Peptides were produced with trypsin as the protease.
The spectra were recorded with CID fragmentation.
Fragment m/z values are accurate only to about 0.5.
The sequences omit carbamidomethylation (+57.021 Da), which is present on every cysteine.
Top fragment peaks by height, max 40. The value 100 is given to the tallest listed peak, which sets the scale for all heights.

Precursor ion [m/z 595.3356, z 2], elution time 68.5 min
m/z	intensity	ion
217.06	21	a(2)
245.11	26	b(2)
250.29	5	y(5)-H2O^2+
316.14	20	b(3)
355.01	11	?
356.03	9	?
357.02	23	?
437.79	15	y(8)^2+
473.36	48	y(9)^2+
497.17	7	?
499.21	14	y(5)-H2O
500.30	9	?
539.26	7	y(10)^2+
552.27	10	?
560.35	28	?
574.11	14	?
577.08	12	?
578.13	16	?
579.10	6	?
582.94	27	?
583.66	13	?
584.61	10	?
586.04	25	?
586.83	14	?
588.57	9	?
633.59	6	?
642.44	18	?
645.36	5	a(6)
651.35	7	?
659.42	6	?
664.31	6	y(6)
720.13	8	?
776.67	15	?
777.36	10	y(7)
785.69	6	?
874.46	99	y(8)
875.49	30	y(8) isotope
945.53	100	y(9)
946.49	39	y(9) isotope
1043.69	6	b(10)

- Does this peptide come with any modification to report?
  Negative.

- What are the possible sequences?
  IMAPIFADLAK (prob. 0.99)